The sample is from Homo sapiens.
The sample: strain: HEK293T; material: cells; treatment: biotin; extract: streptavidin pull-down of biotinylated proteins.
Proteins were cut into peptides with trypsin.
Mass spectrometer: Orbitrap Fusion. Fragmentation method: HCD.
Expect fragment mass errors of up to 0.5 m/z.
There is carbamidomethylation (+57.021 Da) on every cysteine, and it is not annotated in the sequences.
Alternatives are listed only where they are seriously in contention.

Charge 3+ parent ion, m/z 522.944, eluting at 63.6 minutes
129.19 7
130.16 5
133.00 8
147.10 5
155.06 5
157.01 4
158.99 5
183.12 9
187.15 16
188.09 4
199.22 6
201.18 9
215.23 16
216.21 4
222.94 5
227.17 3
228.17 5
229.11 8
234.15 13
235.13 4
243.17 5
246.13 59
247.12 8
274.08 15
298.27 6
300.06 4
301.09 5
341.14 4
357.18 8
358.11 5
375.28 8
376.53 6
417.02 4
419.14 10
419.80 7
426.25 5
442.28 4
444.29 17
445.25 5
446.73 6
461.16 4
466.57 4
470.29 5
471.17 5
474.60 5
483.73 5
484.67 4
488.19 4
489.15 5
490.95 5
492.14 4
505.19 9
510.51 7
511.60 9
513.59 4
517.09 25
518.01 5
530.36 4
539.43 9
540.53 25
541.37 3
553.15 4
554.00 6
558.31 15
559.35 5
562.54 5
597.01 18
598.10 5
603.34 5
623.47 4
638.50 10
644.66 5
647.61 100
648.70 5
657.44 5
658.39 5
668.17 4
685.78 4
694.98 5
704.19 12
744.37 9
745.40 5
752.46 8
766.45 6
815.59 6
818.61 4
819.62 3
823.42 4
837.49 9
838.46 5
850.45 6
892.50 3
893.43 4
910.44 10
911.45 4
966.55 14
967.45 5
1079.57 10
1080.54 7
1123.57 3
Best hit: CLTIIEASVNPISK plus a sodium ion in place of a proton (+21.982 Da), site not determined [fairly high]
Protein match: Leucine-rich repeat-containing protein 7 (LRRC7, Q96NW7)
Residues: 116-129
Taxon: Homo sapiens
Neutral mass: 1565.810 Da
Fragment ions: 133.00 a1+, 147.10 y1+, 234.15 y2+, 246.13 a2+, 274.08 b2+, 357.18 b3-H2O+, 426.25 y4-H2O+, 444.29 y4+, 445.25 y4+ iso1, 470.29 b4-H2O+, 483.73 y9++, 488.19 b4+, 505.19 b9++, 517.09 parent-H2O+++, 540.53 y10++, 558.31 y5+, 559.35 y5+ iso1, 597.01 y11++, 638.50 y12-H2O++, 647.61 y12++, 657.44 y6+, 704.19 y13++, 744.37 y7+, 745.40 y7+ iso1, 752.46 b6+, 823.42 b7+, 910.44 b8+, 911.45 b8+ iso1, 966.55 y9+, 967.45 y9+ iso1, 1079.57 y10+, 1080.54 y10+ iso1, 1123.57 b10+